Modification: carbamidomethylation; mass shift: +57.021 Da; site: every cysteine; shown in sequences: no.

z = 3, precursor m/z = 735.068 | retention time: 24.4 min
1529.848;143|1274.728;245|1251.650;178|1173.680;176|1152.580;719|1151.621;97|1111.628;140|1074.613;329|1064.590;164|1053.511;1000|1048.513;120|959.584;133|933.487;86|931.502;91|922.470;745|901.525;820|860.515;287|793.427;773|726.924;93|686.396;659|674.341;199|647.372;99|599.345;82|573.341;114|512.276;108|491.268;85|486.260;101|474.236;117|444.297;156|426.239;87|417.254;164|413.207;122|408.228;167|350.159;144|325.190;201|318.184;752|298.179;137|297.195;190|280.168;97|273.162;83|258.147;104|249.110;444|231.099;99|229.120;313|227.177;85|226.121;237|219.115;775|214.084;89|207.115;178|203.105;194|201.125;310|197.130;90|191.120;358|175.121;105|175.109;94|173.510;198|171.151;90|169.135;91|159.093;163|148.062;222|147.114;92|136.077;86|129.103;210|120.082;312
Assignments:
y1 +E: 148.062
y2 +T: 249.110
y3 +T: 350.159
y7: 674.341
b2 +VE: 229.120
b5 +TGV: 486.260
b6 +I: 599.345
b11: 1111.628
b15: 1529.848
y2-18: 231.099
b13-18^2+: 647.372
a2: 201.125
Imm-F: 120.082
Top candidate: VETGVIKPGMVVTFAPAGVTTE
Probability correct: 0.90
Formula: C99H163N23O31S
Calculated mass: 2202.1606 Da
Share of listed intensity explained: 17%
Cleavages seen: 8 of 21
Source protein: Elongation factor 1-alpha (TEF1, P02994)
Precursor neutral mass: 2202.182 Da
Specificity: one end was not made by the enzyme

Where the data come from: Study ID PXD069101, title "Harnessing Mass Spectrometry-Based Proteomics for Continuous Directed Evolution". Organism(s): Saccharomyces cerevisiae. The sample: method: nano C18 LC, Orbitrap Fusion DDA, label-free. Proteins were proteolysed with trypsin. These are HCD spectra.